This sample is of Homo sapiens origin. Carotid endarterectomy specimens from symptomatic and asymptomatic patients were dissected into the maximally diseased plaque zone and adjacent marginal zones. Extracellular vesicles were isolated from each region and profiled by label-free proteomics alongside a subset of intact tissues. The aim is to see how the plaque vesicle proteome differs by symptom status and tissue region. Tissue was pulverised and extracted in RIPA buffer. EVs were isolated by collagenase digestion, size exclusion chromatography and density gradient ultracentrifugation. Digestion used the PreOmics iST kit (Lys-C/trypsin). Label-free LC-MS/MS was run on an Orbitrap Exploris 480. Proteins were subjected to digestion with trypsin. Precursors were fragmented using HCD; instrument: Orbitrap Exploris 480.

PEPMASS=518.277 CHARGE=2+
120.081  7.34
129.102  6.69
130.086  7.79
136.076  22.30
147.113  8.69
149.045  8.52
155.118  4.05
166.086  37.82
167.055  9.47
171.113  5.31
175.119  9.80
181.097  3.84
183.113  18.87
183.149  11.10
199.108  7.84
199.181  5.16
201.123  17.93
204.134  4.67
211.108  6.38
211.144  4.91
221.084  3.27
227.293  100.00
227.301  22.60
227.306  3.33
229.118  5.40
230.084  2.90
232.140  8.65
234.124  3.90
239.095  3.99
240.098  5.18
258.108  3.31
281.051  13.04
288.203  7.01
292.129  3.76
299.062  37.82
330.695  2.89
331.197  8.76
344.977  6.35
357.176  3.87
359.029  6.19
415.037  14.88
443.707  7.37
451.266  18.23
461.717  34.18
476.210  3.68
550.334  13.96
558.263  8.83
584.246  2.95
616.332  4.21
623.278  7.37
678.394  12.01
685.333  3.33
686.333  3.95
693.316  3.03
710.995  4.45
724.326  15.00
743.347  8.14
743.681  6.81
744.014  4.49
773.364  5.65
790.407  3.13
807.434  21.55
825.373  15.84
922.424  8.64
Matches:
- EVEQVYLR, probability 99%
Mods: none; Share of listed intensity explained: 20%; Bond coverage: 6 of 7; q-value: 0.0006; From protein: Meteorin-like protein (METRNL, Q641Q3); Residues: 67-74; Species: Homo sapiens; Precursor neutral mass: 1034.539 Da; Residues whose order the peaks leave open: E1-V2
Ion assignments:
136.076: imm. Y
175.119: y1
201.123: a2
211.108: b2-H2O
229.118: b2
288.203: y2
451.266: y3
550.334: y4
678.394: y5
790.407: y6-NH3
807.434: y6